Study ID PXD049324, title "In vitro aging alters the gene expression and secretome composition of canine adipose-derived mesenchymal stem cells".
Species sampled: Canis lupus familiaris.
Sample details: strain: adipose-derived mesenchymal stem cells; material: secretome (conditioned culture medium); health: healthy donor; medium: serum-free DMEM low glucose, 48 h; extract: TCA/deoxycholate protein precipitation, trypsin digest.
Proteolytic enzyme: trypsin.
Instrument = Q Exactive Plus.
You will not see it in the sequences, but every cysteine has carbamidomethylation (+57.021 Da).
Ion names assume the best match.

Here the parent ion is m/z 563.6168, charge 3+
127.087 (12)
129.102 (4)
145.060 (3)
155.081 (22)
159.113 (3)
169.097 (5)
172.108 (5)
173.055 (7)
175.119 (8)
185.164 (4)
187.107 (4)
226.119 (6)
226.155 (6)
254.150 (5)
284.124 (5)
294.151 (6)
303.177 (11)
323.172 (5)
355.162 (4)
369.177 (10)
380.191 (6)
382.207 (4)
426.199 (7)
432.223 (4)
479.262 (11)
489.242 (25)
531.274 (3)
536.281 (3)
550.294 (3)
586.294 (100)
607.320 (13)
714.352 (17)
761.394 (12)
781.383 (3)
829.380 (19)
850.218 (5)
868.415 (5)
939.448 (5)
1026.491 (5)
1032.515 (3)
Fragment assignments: 586.294 y6; 489.242 y5; 155.081 b2; 829.380 y9; 714.352 y8; 607.320 b8; 127.087 a2; 761.394 b10; 303.177 y3; 479.262 b6; 369.177 int PGVN[Deamidated]; 175.119 y1; 173.055 int N[Deamidated]G; 426.199 int PGVN[Deamidated]G; 226.119 int PGA; 380.191 b5; 323.172 int PPGA; 169.097 int AP; 254.150 int PGV; 284.124 int PGE; 432.223 y4; 355.162 int APGE; 382.207 int PGAVG; 536.281 b7; 1032.515 b13; 145.060 int N[Deamidated]G-CO
Leading candidate: GPPGAVGAPGVN[Deamidated]GAPGEAGR, 99%
Molecular formula: C71H113N23O25
Monoisotopic mass: 1687.8278 Da
Backbone bonds with an ion: 14 of 19
Source protein: Collagen alpha-2(I) chain (COL1A2, O46392)
Measured neutral mass: 1687.829 Da
Residues whose order the peaks leave open: G1-P2, P3-A5, P9-G10, A18-G19